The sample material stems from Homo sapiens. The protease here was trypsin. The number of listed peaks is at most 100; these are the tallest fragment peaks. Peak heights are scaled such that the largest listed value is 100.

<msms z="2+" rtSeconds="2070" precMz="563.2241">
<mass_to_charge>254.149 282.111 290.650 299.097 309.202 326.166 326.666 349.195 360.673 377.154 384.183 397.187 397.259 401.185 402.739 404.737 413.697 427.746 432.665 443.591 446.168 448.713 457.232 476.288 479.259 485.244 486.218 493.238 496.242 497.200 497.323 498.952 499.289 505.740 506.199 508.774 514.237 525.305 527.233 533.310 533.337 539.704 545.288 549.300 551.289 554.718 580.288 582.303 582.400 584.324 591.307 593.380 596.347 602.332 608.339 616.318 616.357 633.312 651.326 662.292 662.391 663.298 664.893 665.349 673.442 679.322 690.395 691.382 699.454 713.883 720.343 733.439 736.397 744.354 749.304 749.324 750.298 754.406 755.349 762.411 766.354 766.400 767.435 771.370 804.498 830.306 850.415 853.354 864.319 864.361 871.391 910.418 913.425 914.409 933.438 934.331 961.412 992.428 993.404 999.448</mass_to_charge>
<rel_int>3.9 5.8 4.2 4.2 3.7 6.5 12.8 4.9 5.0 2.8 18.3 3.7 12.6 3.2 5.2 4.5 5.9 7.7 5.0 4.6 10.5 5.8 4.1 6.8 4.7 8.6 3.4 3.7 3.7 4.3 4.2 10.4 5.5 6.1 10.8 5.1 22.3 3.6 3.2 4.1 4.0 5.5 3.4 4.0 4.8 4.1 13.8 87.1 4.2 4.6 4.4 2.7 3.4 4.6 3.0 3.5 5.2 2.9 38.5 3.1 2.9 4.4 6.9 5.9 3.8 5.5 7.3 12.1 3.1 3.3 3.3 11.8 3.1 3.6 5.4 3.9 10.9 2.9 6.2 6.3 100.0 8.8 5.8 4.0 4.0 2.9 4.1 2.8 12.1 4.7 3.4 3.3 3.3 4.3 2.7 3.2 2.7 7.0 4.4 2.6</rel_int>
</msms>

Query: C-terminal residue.
Arginine, R.

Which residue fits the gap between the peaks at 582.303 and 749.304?
The separation is 167.001, consistent with serine (S) with phosphorylation at residue mass 166.998.

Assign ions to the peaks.
y3 = 485.244 | y4 = 582.303 | y5 = 749.304 | y6 = 864.319 | y6(2+) = 432.665 | y7(2+) = 506.199 | y5-H3PO4 = 651.326 | y5-H3PO4(2+) = 326.166 | y6-H3PO4 = 766.354 | y7-H3PO4 = 913.425 | y7-H2O = 993.404 | y7-H2O(2+) = 497.200 | b5-H3PO4 = 446.168 | b8-H3PO4 = 853.354 | precursor-H3PO4(2+) = 514.237 | precursor-NH3(2+) = 554.718

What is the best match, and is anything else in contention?
GGFDS(+79.97)PFYR
Conf.: 0.99
Other contenders: nothing close

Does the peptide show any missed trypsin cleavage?
Zero missed sites.

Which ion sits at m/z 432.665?
Identity of m/z 432.665: y6(2+) - the last 6 residues (DSPFYR), charge 2+.

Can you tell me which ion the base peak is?
m/z 766.354 is assigned as y6-H3PO4, that is, the last 6 residues (DSPFYR), charge 1+ after loss of phosphoric acid.